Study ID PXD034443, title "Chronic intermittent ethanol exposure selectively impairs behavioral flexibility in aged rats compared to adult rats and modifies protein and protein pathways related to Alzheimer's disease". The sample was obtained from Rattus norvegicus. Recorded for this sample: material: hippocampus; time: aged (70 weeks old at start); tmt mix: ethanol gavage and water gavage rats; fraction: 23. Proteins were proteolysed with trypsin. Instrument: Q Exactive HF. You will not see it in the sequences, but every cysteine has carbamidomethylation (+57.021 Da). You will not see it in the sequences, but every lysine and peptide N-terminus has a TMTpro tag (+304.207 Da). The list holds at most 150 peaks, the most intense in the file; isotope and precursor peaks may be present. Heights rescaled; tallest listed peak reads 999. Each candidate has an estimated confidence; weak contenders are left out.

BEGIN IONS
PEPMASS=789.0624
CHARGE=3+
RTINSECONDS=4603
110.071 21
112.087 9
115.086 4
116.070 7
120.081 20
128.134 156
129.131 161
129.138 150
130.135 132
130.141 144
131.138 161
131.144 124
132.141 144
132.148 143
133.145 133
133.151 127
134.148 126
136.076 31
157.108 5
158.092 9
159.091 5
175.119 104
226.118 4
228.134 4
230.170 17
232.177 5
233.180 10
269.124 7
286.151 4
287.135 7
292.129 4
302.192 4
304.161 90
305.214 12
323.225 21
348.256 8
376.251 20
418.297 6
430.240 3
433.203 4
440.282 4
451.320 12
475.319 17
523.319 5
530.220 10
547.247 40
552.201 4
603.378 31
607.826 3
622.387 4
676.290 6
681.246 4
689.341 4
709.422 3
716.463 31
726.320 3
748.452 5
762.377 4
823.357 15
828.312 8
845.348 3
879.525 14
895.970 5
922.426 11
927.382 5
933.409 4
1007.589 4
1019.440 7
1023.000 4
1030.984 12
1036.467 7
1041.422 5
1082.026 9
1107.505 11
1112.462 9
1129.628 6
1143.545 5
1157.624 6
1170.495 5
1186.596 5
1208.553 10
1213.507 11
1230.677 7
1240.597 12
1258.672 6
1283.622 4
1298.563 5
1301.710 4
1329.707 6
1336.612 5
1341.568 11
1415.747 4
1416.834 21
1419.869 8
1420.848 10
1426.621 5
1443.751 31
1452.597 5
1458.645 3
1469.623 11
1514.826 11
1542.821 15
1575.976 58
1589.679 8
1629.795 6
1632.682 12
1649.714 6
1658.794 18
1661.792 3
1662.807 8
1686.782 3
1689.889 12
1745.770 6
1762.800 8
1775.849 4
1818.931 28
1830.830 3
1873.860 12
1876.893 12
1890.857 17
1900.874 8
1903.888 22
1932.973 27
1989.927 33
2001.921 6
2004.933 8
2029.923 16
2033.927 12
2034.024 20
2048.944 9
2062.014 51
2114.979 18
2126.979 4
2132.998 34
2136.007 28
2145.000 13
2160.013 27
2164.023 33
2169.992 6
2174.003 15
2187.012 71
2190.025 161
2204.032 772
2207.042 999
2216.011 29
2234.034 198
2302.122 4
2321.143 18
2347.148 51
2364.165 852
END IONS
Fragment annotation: none made
Ranked matches: none found